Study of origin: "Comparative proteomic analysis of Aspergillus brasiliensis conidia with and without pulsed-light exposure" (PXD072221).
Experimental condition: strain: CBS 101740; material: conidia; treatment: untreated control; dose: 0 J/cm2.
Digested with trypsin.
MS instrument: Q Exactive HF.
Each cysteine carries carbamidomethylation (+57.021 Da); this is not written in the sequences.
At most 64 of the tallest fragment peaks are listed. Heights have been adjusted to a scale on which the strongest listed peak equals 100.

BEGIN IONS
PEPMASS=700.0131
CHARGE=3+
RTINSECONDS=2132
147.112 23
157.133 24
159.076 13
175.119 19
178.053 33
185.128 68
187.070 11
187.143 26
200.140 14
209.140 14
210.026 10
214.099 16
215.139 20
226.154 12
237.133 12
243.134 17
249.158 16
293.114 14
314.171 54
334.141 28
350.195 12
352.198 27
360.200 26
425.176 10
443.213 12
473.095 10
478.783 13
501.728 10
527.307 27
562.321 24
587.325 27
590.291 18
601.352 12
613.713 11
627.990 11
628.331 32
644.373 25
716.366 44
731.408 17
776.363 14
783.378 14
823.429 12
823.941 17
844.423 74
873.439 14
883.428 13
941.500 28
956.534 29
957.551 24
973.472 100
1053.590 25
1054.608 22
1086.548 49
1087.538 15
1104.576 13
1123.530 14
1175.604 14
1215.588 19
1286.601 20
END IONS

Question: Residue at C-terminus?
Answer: K, lysine.

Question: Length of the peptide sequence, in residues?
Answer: 19 residues.

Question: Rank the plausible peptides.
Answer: DAFAKGDAFAYEIHSEAKK
Chance of being right: 0.99

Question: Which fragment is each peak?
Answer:
* 1086.548 = y(9)-H2O
* 941.500 = y(8)
* 334.141 = b(3)
* 562.321 = y(5)
* 147.112 = y(1)
* 590.291 = b(6)
* 1087.538 = y(9)-NH3
* 783.378 = y(14)++
* 776.363 = b(8)
* 1175.604 = y(10)
* 1104.576 = y(9)
* 159.076 = a(2)
* 350.195 = y(6)++
* 187.070 = b(2)
* 425.176 = internal HSEA

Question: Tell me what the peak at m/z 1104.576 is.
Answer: Ion: y(9). m/z: 1104.576. Corresponds to the last 9 residues (YEIHSEAKK), charge 1+.

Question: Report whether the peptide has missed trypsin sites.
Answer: The count is 2, after K5 and K18.